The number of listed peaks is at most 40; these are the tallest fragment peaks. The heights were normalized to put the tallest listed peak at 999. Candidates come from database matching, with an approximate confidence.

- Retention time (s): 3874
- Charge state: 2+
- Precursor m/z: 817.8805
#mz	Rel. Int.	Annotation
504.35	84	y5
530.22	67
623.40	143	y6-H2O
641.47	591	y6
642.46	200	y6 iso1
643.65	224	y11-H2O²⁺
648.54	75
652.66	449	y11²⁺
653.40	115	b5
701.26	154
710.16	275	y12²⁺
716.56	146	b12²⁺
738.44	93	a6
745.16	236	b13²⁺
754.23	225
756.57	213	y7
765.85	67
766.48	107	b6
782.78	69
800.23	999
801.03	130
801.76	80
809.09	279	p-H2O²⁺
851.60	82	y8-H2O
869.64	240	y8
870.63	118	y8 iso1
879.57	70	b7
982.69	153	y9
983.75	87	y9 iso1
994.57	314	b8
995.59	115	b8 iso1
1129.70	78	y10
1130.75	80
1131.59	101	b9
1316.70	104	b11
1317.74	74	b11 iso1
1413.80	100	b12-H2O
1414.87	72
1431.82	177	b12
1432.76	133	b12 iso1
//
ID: SEDC(+71.04)FILDHGKDGK [probable]
Formula: C69H107N19O25S
Explained intensity: 72%
Measured neutral mass: 1633.746 Da

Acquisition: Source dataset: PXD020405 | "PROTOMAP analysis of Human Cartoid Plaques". The specimen is from Homo sapiens. The study compares the proteome of ruptured (ulcerated) regions of human carotid atherosclerotic plaques with stable plaque tissue from the same specimens, using the PROTOMAP approach. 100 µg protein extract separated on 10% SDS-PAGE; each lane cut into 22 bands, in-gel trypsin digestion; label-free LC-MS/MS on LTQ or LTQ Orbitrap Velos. The sample: material: carotid atherosclerotic plaque tissue; clinical group: carotid atherosclerosis; method: SDS-PAGE in-gel tryptic digest, label-free LC-MS/MS; fraction: gel band 6. Protease: trypsin. How were the ions fragmented? By CID. MS2 resolution: low (0.5 m/z tolerance).